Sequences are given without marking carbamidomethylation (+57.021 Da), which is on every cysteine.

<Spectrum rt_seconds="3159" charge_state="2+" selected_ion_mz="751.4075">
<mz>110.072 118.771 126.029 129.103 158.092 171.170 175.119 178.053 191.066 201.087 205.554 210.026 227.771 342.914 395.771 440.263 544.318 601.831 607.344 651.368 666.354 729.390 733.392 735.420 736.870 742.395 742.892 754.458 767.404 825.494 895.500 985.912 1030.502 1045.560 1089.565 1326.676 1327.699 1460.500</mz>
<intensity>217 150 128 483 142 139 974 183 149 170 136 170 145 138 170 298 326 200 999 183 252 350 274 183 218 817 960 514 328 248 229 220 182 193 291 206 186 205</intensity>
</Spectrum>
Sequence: AEVLGHKTPEPAPR
Confidence: 0.99
Alternative assignments: -
Mass error: -2.9 ppm | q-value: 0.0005 | Order taken from the database: A1-E2, G5-H6, P9-E10, P11-P13
Peak identities: 175.119 y1, 440.263 y4, 666.354 y6, 767.404 y7, 895.500 y8, 1089.565 y10, 601.831 y11++, 651.368 y12++, 201.087 b2, 735.420 b7, 1327.699 b13, 158.092 y1-NH3, 742.395 prec-H2O++, 742.892 prec-NH3++, 110.072 imm H

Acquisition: The study covers Homo sapiens and Mus musculus. The proteins underwent trypsin digestion. Instrument of acquisition: Q Exactive.